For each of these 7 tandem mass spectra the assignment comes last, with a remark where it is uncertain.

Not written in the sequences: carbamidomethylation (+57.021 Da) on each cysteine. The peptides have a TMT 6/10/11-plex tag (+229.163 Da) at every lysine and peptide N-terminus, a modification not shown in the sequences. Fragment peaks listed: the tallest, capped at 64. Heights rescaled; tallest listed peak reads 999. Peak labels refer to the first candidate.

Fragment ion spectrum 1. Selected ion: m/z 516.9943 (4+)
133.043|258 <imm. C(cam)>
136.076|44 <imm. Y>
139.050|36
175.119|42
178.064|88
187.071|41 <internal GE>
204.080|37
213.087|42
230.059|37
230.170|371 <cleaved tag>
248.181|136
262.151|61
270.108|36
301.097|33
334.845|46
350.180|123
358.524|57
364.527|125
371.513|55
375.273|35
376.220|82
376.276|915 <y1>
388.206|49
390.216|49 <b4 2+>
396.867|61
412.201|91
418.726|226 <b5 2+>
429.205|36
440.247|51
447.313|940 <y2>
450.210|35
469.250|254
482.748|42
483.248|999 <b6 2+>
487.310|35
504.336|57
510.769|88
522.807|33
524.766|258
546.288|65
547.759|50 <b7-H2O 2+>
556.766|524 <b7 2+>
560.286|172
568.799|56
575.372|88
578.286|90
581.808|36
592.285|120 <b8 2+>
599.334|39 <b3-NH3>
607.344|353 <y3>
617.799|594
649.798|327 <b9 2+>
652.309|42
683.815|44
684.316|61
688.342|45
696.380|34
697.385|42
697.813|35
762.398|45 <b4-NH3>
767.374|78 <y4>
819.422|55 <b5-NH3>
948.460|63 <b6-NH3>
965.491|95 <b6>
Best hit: RETYGEM(ox)ADCCAK
Conf.: near certain

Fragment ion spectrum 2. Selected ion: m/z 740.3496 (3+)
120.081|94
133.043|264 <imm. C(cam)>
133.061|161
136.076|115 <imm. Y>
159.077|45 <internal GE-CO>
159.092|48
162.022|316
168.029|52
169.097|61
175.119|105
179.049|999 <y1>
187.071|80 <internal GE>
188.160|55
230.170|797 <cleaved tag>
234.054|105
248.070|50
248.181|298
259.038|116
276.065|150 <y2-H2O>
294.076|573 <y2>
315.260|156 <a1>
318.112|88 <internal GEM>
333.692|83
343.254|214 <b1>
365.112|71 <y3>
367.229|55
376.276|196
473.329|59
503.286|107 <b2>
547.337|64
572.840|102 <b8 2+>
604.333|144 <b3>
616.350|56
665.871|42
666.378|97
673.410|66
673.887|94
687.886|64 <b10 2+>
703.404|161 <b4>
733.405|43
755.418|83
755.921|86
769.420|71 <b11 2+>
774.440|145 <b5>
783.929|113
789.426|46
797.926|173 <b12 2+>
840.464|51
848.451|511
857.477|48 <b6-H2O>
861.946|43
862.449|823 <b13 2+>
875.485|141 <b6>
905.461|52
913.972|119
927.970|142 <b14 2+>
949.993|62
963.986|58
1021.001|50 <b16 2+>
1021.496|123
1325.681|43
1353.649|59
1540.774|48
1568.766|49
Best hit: LCTVATLRETYGEMADC
Conf.: near certain

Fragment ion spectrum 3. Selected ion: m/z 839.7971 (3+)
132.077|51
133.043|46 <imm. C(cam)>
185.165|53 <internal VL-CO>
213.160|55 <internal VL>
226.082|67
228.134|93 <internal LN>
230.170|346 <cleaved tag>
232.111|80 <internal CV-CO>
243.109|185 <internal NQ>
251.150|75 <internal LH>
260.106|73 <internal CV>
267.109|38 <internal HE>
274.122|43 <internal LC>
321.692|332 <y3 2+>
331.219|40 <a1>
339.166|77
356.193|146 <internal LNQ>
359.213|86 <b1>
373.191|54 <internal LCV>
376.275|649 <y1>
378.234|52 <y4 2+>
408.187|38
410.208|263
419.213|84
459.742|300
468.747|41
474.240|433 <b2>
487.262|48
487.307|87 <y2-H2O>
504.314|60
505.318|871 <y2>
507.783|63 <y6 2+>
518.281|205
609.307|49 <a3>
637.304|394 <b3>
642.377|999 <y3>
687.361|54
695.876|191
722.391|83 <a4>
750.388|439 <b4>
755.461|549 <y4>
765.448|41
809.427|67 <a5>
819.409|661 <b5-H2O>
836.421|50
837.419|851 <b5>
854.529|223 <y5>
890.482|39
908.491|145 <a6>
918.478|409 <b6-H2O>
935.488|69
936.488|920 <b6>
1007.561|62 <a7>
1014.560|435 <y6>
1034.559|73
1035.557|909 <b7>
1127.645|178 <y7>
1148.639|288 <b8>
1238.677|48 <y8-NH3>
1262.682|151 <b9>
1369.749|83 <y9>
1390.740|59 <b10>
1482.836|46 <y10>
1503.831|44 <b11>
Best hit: EDYLSVVLNQLCVLHEK
Conf.: near certain

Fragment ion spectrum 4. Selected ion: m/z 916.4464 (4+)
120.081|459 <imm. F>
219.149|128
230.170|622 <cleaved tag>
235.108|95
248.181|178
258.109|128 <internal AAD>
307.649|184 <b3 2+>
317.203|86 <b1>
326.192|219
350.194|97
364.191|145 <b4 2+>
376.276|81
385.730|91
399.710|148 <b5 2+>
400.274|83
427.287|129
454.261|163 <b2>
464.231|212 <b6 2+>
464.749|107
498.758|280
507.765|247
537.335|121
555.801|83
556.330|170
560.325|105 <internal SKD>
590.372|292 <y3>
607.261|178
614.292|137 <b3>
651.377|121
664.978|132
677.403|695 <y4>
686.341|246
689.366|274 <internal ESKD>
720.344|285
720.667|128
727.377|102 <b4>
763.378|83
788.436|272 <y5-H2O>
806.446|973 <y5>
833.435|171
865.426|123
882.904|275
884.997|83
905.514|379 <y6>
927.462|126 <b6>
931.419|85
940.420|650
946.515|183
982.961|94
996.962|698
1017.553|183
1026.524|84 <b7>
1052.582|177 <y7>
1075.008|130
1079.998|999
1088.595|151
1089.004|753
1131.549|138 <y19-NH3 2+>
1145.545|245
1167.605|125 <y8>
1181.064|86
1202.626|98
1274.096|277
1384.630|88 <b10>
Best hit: SHCIAEVENDEM(ox)PADLPSLAADFVESKDV
Conf.: likely
Alternative assignments: SHCIAEVENDEMP(ox)ADLPSLAADFVESKDV (long shot); SHCIAEVENDEMPADLP(ox)SLAADFVESKDV (long shot)

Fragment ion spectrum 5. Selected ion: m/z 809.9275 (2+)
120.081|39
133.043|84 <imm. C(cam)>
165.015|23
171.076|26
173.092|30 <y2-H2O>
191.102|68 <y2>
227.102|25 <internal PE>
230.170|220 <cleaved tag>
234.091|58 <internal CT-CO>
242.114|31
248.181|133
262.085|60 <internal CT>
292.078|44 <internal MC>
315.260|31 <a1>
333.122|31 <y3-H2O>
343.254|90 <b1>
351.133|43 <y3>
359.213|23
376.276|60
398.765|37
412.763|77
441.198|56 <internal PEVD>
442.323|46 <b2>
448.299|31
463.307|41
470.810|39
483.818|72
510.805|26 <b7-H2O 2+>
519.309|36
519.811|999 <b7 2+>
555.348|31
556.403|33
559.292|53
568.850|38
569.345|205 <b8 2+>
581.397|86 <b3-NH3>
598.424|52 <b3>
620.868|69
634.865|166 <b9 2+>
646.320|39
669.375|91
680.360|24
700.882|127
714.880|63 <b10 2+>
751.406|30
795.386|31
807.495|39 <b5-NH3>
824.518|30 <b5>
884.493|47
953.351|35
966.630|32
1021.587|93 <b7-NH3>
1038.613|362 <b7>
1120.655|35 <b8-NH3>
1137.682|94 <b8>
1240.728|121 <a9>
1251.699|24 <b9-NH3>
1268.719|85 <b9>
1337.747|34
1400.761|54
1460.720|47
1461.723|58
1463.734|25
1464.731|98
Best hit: LVRPEVDVMCTA
Conf.: near certain

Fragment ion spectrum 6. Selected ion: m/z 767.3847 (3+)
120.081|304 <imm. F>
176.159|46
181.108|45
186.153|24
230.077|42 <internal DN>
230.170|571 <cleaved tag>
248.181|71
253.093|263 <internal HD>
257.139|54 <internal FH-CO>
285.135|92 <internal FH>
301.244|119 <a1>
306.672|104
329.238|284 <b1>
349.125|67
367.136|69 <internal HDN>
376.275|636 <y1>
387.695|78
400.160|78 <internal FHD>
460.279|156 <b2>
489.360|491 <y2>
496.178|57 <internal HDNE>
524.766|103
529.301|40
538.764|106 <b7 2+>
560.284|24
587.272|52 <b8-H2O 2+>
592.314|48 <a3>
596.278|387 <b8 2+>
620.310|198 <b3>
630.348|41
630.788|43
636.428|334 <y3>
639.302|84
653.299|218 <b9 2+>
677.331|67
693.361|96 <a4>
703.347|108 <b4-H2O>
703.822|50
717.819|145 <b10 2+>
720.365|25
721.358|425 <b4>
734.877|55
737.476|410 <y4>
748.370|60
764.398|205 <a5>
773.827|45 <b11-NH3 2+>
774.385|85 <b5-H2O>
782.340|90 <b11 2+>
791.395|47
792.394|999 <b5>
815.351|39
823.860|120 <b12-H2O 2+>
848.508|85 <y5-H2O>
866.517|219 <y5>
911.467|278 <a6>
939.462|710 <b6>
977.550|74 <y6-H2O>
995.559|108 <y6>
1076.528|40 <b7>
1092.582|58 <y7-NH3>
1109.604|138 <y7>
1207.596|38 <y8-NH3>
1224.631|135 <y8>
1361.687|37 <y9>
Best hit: VMCTAFHDNEETFLK
Conf.: near certain

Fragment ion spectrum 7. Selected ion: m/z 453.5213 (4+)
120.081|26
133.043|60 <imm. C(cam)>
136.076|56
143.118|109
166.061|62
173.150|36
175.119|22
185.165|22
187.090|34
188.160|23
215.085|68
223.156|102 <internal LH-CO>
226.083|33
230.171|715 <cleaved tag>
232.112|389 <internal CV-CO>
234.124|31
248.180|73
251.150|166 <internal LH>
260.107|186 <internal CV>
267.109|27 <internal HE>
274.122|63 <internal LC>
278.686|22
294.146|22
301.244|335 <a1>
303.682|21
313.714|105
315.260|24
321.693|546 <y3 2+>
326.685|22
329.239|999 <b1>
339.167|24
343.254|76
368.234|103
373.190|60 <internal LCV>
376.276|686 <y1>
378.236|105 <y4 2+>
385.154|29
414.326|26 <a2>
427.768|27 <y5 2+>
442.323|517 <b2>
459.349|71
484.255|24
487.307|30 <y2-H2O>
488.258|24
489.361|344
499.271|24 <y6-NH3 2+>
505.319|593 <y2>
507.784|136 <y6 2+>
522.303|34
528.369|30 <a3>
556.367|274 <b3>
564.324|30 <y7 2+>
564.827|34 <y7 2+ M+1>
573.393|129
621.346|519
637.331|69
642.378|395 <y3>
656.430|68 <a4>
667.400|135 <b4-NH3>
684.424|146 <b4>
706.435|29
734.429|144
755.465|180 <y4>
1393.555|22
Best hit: VLNQLCVLHEK
Conf.: near certain

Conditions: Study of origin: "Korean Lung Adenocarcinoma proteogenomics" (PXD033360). This sample is of Homo sapiens origin. Proteins were subjected to digestion with trypsin. Acquisition: HCD on Q Exactive.